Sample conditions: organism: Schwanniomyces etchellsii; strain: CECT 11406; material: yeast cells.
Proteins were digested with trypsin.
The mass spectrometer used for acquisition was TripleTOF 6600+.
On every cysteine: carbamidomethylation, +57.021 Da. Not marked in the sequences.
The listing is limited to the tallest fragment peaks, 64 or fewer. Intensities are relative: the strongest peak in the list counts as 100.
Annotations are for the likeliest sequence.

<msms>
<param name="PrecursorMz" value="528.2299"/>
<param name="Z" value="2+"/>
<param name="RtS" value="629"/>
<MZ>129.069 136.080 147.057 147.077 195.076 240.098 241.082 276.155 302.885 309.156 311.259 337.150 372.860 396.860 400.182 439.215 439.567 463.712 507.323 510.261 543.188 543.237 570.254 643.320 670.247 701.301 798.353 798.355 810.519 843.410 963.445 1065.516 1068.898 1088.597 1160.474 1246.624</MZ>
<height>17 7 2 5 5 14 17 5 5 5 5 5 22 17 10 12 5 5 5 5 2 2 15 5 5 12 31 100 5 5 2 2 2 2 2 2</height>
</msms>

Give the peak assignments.
276.155 is y2; 439.215 is y3; 570.254 is y4; 701.301 is y5; 798.353 is y6; 463.712 is y7^2; 240.098 is b2-H2O; 241.082 is b2-NH3; 337.150 is b3-H2O

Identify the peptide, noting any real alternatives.
EQPMMYEK
Reliability: very high, 99%
Next best: none

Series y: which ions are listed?
y2, y3, y4, y5, y6 and y7.

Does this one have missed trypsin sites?
No, none.

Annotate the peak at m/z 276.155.
The peak at m/z 276.155 is assigned to y2, which represents the last 2 residues (EK), charge 1+.

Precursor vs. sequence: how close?
Theoretical m/z 528.2305; mass error -1.0 ppm.